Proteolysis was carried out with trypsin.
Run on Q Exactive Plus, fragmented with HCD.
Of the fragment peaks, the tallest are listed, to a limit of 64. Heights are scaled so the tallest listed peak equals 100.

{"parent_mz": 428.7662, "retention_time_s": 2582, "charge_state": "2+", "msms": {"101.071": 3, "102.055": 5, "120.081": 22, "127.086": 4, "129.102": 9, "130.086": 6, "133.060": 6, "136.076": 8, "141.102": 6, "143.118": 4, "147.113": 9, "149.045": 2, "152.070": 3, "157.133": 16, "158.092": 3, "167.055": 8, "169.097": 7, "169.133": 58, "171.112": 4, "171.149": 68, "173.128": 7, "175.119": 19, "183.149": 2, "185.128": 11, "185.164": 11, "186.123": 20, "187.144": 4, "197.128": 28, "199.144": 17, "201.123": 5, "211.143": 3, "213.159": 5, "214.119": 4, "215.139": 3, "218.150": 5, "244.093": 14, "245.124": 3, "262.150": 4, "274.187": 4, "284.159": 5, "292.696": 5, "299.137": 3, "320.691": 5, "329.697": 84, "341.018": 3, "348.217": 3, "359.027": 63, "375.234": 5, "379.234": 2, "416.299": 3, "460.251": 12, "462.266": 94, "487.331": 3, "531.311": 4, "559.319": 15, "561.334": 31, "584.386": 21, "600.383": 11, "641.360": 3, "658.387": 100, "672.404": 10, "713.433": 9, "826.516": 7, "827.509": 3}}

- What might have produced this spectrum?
  VVPVSISR
How sure: 0.99

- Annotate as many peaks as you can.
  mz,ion
658.387,y6
462.266,y4
329.697,y6(2+)
171.149,a2
169.133,int VP-CO
561.334,y5
197.128,int VP
175.119,y1
199.144,b2
173.128,int SI-CO
320.691,y6-H2O(2+)
284.159,int PVS
375.234,y3
201.123,int SI
262.150,y2
245.124,y2-NH3
641.360,y6-NH3
158.092,y1-NH3
379.234,y7(2+)